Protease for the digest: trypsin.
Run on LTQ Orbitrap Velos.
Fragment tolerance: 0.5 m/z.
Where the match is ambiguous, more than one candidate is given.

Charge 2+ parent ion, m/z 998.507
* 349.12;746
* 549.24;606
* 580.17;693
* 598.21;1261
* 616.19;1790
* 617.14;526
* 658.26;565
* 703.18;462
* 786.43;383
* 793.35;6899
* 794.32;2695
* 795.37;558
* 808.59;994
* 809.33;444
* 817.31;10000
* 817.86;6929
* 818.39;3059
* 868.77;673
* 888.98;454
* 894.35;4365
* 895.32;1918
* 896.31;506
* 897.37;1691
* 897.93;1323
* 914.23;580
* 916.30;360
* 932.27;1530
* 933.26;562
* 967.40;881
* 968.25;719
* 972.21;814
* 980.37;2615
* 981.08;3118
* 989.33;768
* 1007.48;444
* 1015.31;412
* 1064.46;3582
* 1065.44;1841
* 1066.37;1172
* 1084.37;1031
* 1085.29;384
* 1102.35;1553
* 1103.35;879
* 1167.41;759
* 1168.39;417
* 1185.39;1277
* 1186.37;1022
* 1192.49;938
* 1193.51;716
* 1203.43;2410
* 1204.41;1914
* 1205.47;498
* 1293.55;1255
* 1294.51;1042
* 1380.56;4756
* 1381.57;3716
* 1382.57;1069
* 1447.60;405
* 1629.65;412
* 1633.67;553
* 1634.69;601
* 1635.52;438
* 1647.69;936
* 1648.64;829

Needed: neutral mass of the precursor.
Taking the proton mass 1.00728 off the m/z and then multiplying by 2 gives 1994.999 Da.

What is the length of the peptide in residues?
A total of 20 residues.

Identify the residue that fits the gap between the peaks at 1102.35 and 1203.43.
Observed 101.08, residue mass 101.05, matched to threonine (T).

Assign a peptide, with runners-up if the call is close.
TTGCPGVSTQGLTPFTVTTK (0.99)

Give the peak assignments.
349.12 y3, 549.24 y5, 598.21 b7-H2O, 616.19 b7, 617.14 b7 M+1, 703.18 b8, 793.35 y7, 794.32 y7 M+1, 817.31 y16 2+, 868.77 y17 2+, 894.35 y8, 895.32 y8 M+1, 897.37 y18 2+, 914.23 b10-H2O, 932.27 b10, 933.26 b10 M+1, 972.21 b11-NH3, 989.33 b11, 1007.48 y9, 1064.46 y10, 1065.44 y10 M+1, 1084.37 b12-H2O, 1102.35 b12, 1103.35 b12 M+1, 1185.39 b13-H2O, 1192.49 y11, 1193.51 y11 M+1, 1203.43 b13, 1204.41 b13 M+1, 1293.55 y12, 1294.51 y12 M+1, 1380.56 y13, 1381.57 y13 M+1, 1447.60 b15, 1629.65 b17-H2O, 1633.67 y16, 1634.69 y16 M+1, 1647.69 b17, 1648.64 b17 M+1

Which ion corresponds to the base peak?
The peak at m/z 817.31 is y16 2+: the last 16 residues (PGVSTQGLTPFTVTTK), charge 2+.

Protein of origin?
IgGFc-binding protein (FCGBP, Q9Y6R7), residues 1701 to 1720.

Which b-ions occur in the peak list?
b7, b8, b10, b11, b12, b13, b15 and b17.

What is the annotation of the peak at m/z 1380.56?
Ion: y13. m/z: 1380.56. Corresponds to the last 13 residues (STQGLTPFTVTTK), charge 1+.